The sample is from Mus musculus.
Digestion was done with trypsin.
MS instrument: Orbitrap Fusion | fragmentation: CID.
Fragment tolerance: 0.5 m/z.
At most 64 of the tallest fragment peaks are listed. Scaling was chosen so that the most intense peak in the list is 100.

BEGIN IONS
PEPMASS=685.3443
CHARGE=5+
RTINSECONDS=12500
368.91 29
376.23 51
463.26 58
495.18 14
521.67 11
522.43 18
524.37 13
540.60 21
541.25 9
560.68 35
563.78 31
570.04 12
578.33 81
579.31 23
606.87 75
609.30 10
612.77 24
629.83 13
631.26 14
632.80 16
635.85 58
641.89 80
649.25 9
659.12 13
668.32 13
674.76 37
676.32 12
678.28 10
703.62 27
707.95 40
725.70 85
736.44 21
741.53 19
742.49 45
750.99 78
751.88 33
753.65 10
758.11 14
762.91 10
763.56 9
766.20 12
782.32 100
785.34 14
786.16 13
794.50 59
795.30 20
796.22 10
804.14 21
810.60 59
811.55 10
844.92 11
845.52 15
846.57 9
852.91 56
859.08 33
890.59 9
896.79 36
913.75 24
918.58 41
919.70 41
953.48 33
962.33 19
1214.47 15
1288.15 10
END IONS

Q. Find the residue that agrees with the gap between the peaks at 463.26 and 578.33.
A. They sit 115.07 apart, and that matches aspartate (D) (residue mass 115.03).

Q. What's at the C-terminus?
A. Lysine, written K.

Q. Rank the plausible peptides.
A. [TMT6plex]-VLS[Phospho]PLRS[Phospho]PPLLGSESPYEDFLSADSK[TMT6plex]
Conf.: high, 95%
Alternatives: none close

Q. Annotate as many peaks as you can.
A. 725.70: b10 2+; 578.33: y3; 750.99: y11 2+; 810.60: b12 2+; 794.50: y12 2+; 463.26: y2; 376.23: y1; 918.58: b14 2+; 859.08: y13 2+; 368.91: y5 2+; 579.31: y3 13C; 736.44: y5; 962.33: b15 2+; 1214.47: b19 2+; 631.26: y4-H2O; 676.32: b10-H3PO4 2+; 844.92: b13-H2O 2+; 609.30: b3; 649.25: y4

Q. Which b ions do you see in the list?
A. b3, b10, b12, b14, b15 and b19.

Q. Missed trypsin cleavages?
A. It contains 1, located after R6.

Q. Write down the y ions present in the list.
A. y1, y2, y3, y4, y5, y11, y12 and y13.

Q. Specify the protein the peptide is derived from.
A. Microtubule-associated protein 1B (Map1b, P14873), residues 1389 to 1414.